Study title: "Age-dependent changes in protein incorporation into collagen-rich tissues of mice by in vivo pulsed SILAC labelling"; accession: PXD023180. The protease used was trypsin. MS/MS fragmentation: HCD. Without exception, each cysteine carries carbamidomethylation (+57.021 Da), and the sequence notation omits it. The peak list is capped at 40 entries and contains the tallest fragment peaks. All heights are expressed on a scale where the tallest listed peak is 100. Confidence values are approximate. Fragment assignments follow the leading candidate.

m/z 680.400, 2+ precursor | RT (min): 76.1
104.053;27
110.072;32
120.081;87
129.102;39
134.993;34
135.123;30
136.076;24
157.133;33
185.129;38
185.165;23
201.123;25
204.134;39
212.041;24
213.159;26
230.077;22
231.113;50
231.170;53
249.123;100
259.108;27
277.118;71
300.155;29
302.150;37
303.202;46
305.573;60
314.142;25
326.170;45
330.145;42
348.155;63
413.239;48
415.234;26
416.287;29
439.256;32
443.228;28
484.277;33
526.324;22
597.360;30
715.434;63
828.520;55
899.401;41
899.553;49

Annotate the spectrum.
{"y(2) +GK": 204.13, "y(3) +V": 303.20, "y(4) +L": 416.29, "y(7) +VEA": 715.43, "y(8) +I": 828.52, "y(9) +A": 899.55, "b(2) +EF": 277.12, "b(3) +A": 348.16, "y(1)-18": 129.10, "b(2)-18": 259.11, "b(3)-18": 330.15, "b(4)-18": 443.23, "a(2)": 249.12, "int(AL-28)": 157.13, "int(AL)": 185.13, "int(IV-28)": 185.17, "int(IV)": 213.16, "int(VEA)": 300.16, "int(AIVE)": 413.24, "immonium F": 120.08}

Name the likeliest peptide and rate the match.
EFALAIVEALVGK, probability 99%